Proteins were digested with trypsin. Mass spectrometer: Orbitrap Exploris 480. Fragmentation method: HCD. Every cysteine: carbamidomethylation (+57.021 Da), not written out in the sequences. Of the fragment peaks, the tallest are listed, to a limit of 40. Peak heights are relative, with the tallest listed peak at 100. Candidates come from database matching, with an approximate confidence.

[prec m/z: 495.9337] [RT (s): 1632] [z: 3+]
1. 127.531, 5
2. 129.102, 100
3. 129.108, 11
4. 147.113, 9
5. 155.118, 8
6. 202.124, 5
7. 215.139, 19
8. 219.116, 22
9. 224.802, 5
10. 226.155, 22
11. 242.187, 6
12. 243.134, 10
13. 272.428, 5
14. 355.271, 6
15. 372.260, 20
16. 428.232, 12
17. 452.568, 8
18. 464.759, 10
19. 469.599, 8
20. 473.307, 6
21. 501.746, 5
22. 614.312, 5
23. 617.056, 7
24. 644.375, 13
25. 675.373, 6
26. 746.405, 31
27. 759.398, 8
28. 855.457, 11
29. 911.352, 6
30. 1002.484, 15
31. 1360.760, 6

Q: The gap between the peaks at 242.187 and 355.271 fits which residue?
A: Observed difference: 113.084. Matching residue: leucine or isoleucine (L/I). Residue mass: 113.084.

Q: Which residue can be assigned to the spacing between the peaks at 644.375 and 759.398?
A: Gap: 115.023 | Match: aspartate (D) | Residue mass: 115.027

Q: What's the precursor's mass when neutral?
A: A neutral mass of 1484.779 Da follows from (m/z − 1.00728) × 3.

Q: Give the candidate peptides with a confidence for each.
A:
1. IKLEDGADNGTPKK [99%]

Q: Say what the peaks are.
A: 129.102 (y1-H2O); 147.113 (y1); 242.187 (b2); 355.271 (b3); 372.260 (y3); 473.307 (y4); 501.746 (y10++); 644.375 (y6); 759.398 (y7); 1002.484 (y10)

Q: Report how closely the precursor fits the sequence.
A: The calculated m/z equals 495.9351; accordingly, the error equals -2.8 ppm.

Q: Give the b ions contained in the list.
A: b2 and b3.

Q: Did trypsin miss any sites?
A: 2 altogether: after K2 and K13.

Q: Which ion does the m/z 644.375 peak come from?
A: That peak, m/z 644.375, is y6: the last 6 residues (NGTPKK), charge 1+.